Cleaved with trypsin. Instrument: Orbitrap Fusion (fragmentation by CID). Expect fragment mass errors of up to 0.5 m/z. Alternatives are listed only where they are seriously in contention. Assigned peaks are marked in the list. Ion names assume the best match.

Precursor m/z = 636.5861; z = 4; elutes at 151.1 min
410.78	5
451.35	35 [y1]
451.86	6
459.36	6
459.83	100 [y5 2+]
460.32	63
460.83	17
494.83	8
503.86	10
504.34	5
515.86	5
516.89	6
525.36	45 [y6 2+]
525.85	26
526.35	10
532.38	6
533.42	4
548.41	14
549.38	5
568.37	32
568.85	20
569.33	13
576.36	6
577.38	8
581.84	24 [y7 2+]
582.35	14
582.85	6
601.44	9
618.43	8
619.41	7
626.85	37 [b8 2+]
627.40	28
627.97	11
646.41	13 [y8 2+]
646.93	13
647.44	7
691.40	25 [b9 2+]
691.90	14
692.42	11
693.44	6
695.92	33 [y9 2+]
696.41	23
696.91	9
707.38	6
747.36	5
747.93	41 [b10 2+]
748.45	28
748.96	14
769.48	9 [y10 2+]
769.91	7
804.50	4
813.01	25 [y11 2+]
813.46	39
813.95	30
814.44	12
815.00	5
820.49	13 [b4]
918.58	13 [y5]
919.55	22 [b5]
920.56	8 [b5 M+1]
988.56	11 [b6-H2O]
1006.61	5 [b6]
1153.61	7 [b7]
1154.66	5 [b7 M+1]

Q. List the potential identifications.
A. [+304.2054]-TIDWVSFVEIMPQNQK[+304.2054] - 99%

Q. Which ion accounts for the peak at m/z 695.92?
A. The ion y9 2+ accounts for m/z 695.92: the last 9 residues (VEIMPQNQK), charge 2+.

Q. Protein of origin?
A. ATP synthase peripheral stalk subunit d, mitochondrial (Atp5pd, P31399), residues 10 to 25; it is shared, with other genes numbering 1.